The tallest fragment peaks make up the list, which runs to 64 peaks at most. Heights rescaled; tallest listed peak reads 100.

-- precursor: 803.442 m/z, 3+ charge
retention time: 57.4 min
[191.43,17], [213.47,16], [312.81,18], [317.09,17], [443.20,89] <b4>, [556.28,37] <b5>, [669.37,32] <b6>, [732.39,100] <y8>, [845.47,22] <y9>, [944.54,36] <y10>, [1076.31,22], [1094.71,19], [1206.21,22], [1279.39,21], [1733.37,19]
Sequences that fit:
- [Gln->pyro-Glu]-QALM[Oxidation]LLAVDPSLGGVVIPSTVGSGK	highly likely
Modified residues: cyclisation to pyroglutamate on the N-terminus and oxidation on M4
Elemental formula: C107H182N26O34S
Calculated mass: 2407.3032 Da
Matched intensity: 65%
Backbone bonds with an ion: 6 of 24
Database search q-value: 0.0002
From protein: Magnesium-chelatase 67 kDa subunit (bchD, Q93SW0)
Stretches of unproven order: Q1-M4, A7-V15, P18-K25

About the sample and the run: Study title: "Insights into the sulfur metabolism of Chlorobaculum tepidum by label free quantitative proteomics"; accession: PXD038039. Sample origin: Chlorobaculum tepidum TLS. Experimental condition: material: extracellular sulfur globules; time: 40 hours post incubation. Protease: trypsin. Precursors were fragmented using HCD.